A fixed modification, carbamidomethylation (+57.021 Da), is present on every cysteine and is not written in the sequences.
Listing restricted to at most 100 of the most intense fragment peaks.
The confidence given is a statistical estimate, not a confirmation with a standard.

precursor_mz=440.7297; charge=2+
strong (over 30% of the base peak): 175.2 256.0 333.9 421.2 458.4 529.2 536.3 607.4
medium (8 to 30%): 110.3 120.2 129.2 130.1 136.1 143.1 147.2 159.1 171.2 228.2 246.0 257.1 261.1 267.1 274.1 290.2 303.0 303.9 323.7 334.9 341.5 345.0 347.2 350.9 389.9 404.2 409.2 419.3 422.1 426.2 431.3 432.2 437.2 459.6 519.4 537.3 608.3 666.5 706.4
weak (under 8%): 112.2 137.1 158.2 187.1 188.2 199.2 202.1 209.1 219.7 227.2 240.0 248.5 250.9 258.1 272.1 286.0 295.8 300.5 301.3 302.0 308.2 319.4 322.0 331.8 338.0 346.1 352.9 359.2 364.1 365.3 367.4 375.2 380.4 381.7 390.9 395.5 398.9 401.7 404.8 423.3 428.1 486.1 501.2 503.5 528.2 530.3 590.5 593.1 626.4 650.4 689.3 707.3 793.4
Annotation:
m/z 175.2: y1
m/z 421.2: y3
m/z 536.3: y4
m/z 607.4: y5
m/z 793.4: y7
m/z 519.4: y4-NH3
m/z 147.2: a2
m/z 274.1: b3 or y2
m/z 706.4: y6 or b7
m/z 120.2: Imm-F
m/z 422.1: y3 M+1
m/z 537.3: y4 M+1
m/z 608.3: y5 M+1
Best candidate: SSVADFVR - 99%
Backbone bonds with an ion: 5 of 7 | Order not shown by the fragments: S2-V3, F6-V7

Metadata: Sample from Methylorubrum extorquens PA1. Sample details: strain: PA1; material: bacterial cells; setting: in planta (Arabidopsis thaliana phyllosphere). The protein sample was treated with trypsin for digestion. The fragmentation method was HCD, and the measurements were made on Orbitrap Fusion. MS2 resolution: low (0.5 m/z tolerance).